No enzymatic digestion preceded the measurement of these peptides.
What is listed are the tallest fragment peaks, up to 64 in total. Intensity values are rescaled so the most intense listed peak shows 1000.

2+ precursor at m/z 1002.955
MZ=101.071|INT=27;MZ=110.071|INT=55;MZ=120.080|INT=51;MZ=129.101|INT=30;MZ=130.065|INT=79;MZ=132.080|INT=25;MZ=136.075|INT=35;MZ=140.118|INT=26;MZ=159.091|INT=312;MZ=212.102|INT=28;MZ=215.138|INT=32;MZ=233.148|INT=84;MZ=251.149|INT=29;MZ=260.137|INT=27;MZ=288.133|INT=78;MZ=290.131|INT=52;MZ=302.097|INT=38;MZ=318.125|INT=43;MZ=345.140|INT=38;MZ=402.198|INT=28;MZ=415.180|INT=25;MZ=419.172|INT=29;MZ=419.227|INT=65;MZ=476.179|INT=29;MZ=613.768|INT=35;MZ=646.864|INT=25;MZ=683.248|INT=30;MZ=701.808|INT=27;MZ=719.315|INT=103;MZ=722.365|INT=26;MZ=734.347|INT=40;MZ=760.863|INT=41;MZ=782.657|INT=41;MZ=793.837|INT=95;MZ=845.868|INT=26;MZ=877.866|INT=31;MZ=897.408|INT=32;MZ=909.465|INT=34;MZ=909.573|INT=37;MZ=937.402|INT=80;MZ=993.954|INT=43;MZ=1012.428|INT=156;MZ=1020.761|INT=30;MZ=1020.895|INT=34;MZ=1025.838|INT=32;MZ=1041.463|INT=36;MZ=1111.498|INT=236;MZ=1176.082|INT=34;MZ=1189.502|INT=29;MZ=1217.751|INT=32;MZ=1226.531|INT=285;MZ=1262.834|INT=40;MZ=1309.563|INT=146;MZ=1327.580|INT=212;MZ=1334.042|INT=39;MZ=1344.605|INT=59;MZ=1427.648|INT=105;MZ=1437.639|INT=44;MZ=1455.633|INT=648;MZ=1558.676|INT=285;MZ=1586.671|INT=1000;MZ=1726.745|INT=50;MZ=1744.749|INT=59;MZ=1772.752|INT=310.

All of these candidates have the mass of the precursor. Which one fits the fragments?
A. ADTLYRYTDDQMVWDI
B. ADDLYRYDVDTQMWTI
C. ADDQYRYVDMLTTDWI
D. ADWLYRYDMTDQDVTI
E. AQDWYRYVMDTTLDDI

B fits best.

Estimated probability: 99%
Fragment ions: 101.071 Imm-Q, 136.075 Imm-Y, 159.091 Imm-W, 215.138 y2-H2O, 233.148 y2, 260.137 int(WT-CO), 288.133 int(WT), 290.131 int(MW-CO), 302.097 b3, 318.125 int(MW), 345.140 int(DTQ), 415.180 b4, 419.172 int(MWT), 419.227 y3, 476.179 int(DTQM), 613.768 b10^2, 719.315 b12-H2O^2, 734.347 b6, 793.837 b13^2, 877.866 b14-H2O^2, 897.408 b7, 937.402 b15^2, 993.954 parent-H2O^2, 1012.428 b8, 1111.498 b9, 1226.531 b10, 1309.563 b11-H2O, 1327.580 b11, 1427.648 y11, 1455.633 b12, 1558.676 a13, 1586.671 b13, 1744.749 a14, 1772.752 b14